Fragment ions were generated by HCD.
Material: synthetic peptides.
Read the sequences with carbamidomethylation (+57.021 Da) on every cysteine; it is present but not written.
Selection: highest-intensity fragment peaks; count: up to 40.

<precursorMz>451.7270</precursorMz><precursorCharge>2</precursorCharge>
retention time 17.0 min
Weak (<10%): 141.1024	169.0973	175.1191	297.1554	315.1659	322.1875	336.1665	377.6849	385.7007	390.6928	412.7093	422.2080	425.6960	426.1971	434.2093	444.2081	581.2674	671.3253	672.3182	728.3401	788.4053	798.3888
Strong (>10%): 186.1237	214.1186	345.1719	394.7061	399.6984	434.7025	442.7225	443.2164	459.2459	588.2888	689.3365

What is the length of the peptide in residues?
Peptide length = 7 residues.

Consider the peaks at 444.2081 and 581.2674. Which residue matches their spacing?
Gap: 137.0593 | Match: histidine (H) | Residue mass: 137.0589

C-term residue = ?
R (arginine).

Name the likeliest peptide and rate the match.
NVTEHFR
Estimated probability: 0.99

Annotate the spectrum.
y1 = 175.1191, a2 = 186.1237, b2 = 214.1186, b3-H2O = 297.1554, b3 = 315.1659, y2 = 322.1875, y5-H2O²⁺ = 336.1665, y5²⁺ = 345.1719, y6-H2O²⁺ = 385.7007, y6²⁺ = 394.7061, b4-H2O = 426.1971, p-H2O²⁺ = 442.7225, p-NH3²⁺ = 443.2164, b4 = 444.2081, y3 = 459.2459, b5 = 581.2674, y4 = 588.2888, y5-H2O = 671.3253, y5 = 689.3365, b6 = 728.3401, y6 = 788.4053

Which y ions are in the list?
y1, y2, y3, y4, y5 and y6.

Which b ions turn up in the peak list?
b2, b3, b4, b5 and b6.